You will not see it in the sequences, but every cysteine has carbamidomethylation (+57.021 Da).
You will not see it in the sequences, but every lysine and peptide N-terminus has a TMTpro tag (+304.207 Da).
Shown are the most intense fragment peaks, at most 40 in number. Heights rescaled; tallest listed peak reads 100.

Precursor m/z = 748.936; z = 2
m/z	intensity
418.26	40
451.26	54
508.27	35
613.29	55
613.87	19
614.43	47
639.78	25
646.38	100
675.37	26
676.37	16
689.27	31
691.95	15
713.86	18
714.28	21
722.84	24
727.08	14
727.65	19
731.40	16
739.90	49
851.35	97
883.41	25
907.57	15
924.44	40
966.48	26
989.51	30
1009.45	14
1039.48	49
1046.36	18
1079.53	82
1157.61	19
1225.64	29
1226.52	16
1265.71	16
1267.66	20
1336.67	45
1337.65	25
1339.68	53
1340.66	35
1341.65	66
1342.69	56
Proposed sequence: ILDLTEYLGR, probability 99%
Modifications: only the fixed ones
Bond coverage: 5 of 9
Interpreted peaks:
m/z 418.26: b1
m/z 508.27: y4
m/z 646.38: b3
m/z 731.40: a4
m/z 739.90: parent-H2O(2+)
m/z 851.35: y7
m/z 966.48: y8
m/z 989.51: b6
m/z 1079.53: y9
m/z 1265.71: b8

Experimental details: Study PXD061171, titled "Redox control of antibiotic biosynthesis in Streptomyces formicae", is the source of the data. The sample analysed here came from Streptomyces formicae. Sample conditions: material: whole-cell biomass; medium: SFM agar; time: 5 days growth. Digestion was done with trypsin. Instrument = Orbitrap Eclipse; fragmentation = CID. Expect fragment mass errors of up to 0.5 m/z.